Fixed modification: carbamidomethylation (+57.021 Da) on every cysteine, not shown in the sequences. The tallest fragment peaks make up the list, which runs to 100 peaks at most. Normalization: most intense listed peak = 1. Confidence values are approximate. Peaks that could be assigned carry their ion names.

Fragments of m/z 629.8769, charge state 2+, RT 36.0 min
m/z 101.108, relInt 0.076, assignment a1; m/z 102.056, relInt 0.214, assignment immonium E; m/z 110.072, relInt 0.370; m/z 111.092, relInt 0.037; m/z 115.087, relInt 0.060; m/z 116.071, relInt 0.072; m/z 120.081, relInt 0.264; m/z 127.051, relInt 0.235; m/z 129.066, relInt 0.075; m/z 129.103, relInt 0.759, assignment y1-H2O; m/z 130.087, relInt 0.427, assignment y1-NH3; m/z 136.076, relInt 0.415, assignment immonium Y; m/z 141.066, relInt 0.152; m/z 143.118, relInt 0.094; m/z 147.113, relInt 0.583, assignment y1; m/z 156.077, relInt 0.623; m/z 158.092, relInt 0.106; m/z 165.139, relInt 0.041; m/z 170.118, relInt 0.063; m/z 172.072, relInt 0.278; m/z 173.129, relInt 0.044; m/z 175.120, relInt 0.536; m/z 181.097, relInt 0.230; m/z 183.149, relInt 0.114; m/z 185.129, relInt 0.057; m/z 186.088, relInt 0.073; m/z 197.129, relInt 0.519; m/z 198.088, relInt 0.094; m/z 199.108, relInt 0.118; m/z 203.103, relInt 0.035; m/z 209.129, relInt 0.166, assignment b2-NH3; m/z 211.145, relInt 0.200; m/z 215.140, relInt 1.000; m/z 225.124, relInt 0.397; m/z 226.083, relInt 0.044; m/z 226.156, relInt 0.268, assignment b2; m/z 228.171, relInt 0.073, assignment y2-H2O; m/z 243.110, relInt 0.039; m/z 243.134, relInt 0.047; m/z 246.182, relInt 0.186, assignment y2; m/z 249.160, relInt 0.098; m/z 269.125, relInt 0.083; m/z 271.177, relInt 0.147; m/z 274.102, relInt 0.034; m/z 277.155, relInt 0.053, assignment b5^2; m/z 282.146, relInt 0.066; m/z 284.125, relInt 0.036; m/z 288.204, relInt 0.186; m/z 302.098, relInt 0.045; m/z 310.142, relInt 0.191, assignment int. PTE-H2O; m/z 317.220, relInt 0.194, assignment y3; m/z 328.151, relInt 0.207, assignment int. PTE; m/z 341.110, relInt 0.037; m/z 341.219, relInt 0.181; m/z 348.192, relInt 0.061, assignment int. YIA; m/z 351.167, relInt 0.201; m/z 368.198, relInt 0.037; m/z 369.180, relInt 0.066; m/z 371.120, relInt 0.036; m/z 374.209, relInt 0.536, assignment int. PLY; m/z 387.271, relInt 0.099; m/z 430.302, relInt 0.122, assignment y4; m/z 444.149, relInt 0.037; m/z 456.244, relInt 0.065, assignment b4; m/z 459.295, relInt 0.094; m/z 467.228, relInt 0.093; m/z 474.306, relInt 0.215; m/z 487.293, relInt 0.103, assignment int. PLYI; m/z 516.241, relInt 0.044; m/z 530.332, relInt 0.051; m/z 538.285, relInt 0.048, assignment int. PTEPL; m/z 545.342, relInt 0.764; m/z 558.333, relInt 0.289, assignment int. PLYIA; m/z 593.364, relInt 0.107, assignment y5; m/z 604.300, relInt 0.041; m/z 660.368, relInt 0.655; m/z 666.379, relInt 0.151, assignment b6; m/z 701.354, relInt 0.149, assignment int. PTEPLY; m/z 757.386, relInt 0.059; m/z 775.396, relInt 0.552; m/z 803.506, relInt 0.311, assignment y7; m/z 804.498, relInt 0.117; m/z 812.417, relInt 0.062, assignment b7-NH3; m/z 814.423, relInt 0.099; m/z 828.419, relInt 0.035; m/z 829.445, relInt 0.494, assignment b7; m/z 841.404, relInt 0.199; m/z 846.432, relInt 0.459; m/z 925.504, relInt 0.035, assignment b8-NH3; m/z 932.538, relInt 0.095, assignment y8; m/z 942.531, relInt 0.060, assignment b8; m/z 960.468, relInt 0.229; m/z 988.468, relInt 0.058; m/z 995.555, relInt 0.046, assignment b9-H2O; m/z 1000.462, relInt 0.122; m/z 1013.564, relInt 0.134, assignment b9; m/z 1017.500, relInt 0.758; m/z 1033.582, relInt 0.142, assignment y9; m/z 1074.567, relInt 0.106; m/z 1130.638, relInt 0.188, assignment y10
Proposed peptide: KPTEPLYIAVK (0.99)
Mods: none
Theoretical neutral mass: 1257.7333 Da
Protein: Large ribosomal subunit protein uL13 (rplM, A0AA87NS73)
Measured neutral mass: 1257.739 Da
Probable co-eluting peptide: ELGNADDASVIR (2+), giving y1 175.12, b2 243.13, y2 288.20, y3 387.27, y4 474.31, y5 545.34, y6 660.37, y7 775.40, y8 846.43, y9 960.47, y10 1017.50

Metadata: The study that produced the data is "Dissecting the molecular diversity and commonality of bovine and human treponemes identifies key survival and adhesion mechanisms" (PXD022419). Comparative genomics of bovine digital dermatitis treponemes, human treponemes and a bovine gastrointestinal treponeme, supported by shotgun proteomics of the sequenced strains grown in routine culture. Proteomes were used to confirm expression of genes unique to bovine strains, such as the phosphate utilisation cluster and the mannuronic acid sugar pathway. Conditions of this sample: material: cell pellet. Digested with trypsin. Data acquired on Q Exactive.